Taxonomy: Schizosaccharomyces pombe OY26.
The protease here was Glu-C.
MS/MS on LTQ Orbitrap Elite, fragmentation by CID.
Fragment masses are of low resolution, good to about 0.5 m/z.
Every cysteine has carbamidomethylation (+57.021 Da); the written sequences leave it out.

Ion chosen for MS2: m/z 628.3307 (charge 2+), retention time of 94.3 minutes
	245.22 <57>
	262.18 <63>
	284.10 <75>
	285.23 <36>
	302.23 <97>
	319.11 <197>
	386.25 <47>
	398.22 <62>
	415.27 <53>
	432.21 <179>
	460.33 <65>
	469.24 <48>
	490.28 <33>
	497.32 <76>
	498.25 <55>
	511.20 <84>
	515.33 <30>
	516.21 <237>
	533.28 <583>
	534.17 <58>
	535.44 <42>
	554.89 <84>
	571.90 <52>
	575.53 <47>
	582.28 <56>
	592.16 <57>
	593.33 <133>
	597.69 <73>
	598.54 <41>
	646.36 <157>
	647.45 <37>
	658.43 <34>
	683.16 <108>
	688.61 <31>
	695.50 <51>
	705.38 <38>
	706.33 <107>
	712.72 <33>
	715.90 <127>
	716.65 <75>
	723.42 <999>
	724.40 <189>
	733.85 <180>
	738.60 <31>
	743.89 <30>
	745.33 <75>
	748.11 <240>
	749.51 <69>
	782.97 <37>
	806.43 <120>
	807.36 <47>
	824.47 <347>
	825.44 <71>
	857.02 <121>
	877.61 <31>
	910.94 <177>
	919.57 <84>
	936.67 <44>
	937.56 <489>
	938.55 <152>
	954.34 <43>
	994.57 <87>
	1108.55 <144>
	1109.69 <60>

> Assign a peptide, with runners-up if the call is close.
LPDGQVITIGNE - firm

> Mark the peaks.
723.42: b7 | 533.28: y5 | 937.56: b9 | 824.47: b8 | 516.21: y5-NH3 | 319.11: y3 | 724.40: b7 M+1 | 432.21: y4 | 646.36: y6 | 938.55: b9 M+1 | 1108.55: b11 | 593.33: b6-NH3 | 806.43: b8-H2O | 706.33: b7-NH3 | 994.57: b10 | 511.20: b5 | 919.57: b9-H2O | 745.33: y7 | 825.44: b8 M+1 | 262.18: y2 | 1109.69: b11 M+1 | 534.17: y5 M+1 | 582.28: a6 | 415.27: y4-NH3 | 705.38: b7-H2O | 647.45: y6 M+1 | 515.33: y5-H2O